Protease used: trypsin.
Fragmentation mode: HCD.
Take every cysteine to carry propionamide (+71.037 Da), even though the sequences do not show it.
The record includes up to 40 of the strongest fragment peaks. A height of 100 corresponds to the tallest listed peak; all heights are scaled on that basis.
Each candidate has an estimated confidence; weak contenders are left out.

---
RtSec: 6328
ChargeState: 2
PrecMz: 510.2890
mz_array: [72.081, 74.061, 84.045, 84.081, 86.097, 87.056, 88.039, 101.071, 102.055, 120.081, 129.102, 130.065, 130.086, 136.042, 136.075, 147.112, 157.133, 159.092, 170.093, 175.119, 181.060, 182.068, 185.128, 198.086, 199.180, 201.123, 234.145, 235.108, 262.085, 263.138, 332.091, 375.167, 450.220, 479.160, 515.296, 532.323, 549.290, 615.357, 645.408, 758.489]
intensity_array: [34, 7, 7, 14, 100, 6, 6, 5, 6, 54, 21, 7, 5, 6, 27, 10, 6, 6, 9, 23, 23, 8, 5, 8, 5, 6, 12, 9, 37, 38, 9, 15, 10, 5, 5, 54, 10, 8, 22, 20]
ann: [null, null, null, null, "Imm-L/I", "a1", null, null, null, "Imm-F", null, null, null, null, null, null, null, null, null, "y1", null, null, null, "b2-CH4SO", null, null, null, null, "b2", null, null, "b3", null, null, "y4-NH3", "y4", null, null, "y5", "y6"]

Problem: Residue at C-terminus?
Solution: Arginine, i.e. R.

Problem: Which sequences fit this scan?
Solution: {"NM(ox)LLPFIR": "very strong"}